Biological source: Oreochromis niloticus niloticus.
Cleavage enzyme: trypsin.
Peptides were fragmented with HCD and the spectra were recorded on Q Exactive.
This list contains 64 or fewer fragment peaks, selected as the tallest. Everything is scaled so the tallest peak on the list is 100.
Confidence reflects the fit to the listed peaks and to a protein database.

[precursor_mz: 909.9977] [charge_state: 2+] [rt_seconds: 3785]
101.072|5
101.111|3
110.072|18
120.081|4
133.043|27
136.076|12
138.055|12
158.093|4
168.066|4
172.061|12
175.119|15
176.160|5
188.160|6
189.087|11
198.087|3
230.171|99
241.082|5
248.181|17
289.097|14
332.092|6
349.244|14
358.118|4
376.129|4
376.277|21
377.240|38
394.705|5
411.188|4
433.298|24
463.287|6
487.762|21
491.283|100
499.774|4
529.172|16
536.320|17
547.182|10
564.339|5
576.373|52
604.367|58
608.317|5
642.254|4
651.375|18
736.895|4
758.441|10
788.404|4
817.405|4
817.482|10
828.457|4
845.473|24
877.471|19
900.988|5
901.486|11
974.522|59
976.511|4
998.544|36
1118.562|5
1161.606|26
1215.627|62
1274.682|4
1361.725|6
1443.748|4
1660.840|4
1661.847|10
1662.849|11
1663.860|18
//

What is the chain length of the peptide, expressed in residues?
13 amino acid residues.

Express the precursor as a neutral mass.
Neutral mass = 2 × (m/z − 1.00728) = 1817.981 Da.

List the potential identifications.
[+229.1629]-FNLPGSPPESMGK[+229.1629]
Confidence in the match: 99%

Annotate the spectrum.
376.28 [y1], 433.30 [y2], 564.34 [y3], 651.38 [y4], 877.47 [y6], 974.52 [y7], 487.76 [y7(2+)], 1215.63 [y10], 608.32 [y10(2+)], 377.24 [b1], 491.28 [b2], 604.37 [b3], 758.44 [b5], 845.47 [b6], 349.24 [a1], 463.29 [a2], 576.37 [a3], 817.48 [a6], 900.99 [precursor-H2O(2+)], 901.49 [precursor-NH3(2+)], 411.19 [int(SPPE)], 120.08 [Imm-F], 230.17 [tag ion]